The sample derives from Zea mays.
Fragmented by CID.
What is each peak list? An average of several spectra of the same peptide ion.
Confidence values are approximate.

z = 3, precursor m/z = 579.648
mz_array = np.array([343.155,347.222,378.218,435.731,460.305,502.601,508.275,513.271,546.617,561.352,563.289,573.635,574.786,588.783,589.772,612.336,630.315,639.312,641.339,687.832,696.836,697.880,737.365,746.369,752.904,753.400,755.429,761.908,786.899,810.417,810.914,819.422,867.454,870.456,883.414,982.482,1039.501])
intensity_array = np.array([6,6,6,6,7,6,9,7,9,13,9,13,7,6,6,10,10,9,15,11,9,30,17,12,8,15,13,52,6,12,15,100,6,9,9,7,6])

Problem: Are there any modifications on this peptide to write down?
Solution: Yes, it is modified: deamidation on N9.

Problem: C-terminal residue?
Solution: K, that is, lysine.

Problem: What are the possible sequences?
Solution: VDQLRPGTN[+0.9840]GHTLTVK 99%

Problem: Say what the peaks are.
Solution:
b3	343.155
y3	347.222
y7 2+	378.218
y8 2+	435.731
y4	460.305
y14 3+	508.275
DQLR internal	513.271
y15 3+	546.617
y5	561.352
y11 2+	563.289
precursor-H2O 3+	573.635
b11 2+	588.783
b5	612.336
y12 2+	641.339
y13 2+	697.880
b14-H2O 2+	737.365
b14 2+	746.369
y14-H2O 2+	752.904
y14-NH3 2+	753.400
y7	755.429
y14 2+	761.908
b15-H2O 2+	786.899
y15-H2O 2+	810.417
y15-NH3 2+	810.914
y15 2+	819.422
b8	867.454
y8	870.456
b9	982.482
b10	1039.501